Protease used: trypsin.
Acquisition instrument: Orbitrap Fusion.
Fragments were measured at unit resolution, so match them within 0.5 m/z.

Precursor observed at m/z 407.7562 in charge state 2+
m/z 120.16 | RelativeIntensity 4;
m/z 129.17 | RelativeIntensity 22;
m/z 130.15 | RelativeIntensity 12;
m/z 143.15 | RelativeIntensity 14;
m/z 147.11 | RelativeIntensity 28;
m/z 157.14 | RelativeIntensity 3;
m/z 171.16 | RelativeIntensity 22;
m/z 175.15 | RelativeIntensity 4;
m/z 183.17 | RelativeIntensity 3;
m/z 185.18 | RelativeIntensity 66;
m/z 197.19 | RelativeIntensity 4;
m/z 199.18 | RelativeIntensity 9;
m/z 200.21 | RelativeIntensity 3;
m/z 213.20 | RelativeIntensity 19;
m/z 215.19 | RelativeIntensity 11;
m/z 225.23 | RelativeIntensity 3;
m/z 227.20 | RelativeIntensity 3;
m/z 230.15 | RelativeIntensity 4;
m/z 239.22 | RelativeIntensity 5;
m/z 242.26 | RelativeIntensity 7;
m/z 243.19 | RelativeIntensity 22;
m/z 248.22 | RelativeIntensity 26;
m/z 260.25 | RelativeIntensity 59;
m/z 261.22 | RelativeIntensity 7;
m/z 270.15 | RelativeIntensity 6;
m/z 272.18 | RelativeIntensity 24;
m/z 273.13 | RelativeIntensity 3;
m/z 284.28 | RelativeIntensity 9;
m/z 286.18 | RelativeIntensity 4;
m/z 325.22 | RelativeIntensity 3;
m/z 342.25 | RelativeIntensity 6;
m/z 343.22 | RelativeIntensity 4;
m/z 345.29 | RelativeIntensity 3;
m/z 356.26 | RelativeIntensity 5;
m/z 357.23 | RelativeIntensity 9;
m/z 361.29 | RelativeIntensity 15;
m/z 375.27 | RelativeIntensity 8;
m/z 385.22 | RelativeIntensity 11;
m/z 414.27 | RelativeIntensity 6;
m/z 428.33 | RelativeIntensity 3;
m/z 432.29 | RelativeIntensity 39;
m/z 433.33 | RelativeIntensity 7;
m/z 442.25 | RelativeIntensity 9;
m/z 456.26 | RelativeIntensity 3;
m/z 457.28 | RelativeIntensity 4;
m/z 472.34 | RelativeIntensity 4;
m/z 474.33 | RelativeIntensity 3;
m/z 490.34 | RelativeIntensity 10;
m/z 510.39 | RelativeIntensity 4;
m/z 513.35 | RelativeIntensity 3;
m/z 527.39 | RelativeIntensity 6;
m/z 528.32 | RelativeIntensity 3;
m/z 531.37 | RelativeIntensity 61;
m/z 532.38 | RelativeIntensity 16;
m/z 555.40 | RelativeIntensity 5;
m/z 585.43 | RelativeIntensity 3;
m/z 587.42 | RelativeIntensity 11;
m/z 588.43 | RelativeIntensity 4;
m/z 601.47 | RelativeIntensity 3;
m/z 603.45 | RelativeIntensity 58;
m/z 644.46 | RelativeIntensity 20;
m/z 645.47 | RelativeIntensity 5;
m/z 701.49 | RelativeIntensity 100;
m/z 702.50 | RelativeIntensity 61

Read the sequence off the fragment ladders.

The precursor at m/z 407.7562 with charge 2+ has a neutral mass of 813.498 Da.

Start at 19.018 (water plus a proton) and follow the y series from the C-terminus:
y1 147.11: +128.09 = K/Q
y2 260.25: +113.14 = L/I
y3 375.27: +115.02 = D
y4 432.29: +57.02 = G
y5 531.37: +99.08 = V
y6 644.46: +113.09 = L/I
y7 701.49: +57.03 = G
Last y -> MH+ (whole peptide): 113.02 = L/I

b ions: N-terminus first, starting mass one proton (1.007):
b2 171.16: +170.15 = a gap that may be A + V, or G + L/I (this step gives no order)
b3 284.28: +113.12 = L/I
b 555.40: +271.12 = a gap that may be D + R (this step gives no order)
From the end of the b ladder to the whole peptide (MH+, less water): 241.09 = a gap that may be K/Q + L/I (this step gives no order)

Match = IGIVGDLK, mass (calc.) = 813.496 Da. The masses do not tell L from I or K from Q, so that choice is not read from the ladders.

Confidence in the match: 99%
Annotated peaks: y_1 147.11, y_2 260.25, y_3 375.27, y_4 432.29, y_5 531.37, y_6 644.46, y_7 701.49, b_2 171.16, b_3 284.28, b_6 555.40, y_1-H2O 129.17, y_2-H2O 242.26, y_2-NH3 243.19, y_3-H2O 357.23, y_4-H2O 414.27, y_5-H2O 513.35, a_2 143.15, a_6 527.39, y_4 isotope 433.33, y_5 isotope 532.38, y_6 isotope 645.47